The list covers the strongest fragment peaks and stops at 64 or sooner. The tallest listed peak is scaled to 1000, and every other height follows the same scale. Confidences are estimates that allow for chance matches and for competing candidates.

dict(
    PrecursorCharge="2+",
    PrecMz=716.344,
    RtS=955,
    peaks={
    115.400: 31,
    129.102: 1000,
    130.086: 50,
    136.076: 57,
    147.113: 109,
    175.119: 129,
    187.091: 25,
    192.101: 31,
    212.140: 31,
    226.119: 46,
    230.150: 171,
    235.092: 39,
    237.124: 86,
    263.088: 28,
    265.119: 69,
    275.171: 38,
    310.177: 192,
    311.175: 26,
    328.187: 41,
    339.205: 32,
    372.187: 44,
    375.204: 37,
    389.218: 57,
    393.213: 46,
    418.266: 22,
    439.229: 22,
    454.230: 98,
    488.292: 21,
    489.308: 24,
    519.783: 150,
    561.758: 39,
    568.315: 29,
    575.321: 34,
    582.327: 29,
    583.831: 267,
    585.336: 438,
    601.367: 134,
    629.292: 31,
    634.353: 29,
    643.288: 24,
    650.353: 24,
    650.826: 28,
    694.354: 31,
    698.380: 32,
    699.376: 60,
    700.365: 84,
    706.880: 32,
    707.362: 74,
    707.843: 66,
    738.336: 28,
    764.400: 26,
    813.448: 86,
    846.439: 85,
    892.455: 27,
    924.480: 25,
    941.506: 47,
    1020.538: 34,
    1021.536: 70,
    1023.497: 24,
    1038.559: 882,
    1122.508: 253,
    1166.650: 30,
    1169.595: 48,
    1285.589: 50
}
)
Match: MMFKRPSEDYK
ID confidence: 99%
PTMs: none; Theoretical neutral mass: 1430.6686 Da; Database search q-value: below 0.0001; Precursor neutral mass: 1430.673 Da; Order not fixed by the main ion series: F3-R5, P6-D9
Labelled peaks:
  147.113 y1
  310.177 y2
  738.336 y6
  1169.595 y9
  650.826 y10²⁺
  263.088 b2
  694.354 b5
  1122.508 b9
  561.758 b9²⁺
  643.288 b10²⁺
  129.102 y1-H2O
  130.086 y1-NH3
  235.092 a2
  136.076 imm(Y)
Probable co-eluting peptide: YTKPQLDPVNGAK [z=2] - b2 265.119, y3 275.171, b3 393.213, y6 585.336, y7 700.365, y8 813.448, b7 846.439, y9 941.506, y10 1038.559, y11 1166.650

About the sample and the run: Species listed for the study: Cellulophaga lytica and Pseudosulfitobacter pseudonitzschiae. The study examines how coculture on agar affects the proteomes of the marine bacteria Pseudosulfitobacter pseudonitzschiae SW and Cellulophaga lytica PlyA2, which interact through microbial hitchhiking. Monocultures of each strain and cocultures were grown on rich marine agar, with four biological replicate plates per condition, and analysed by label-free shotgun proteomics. Conditions of this sample: material: cells from agar colonies; medium: RMAR agar (1.2% agar). Digestion enzyme: trypsin. The fragmentation method was HCD, and the measurements were made on Orbitrap Exploris 480.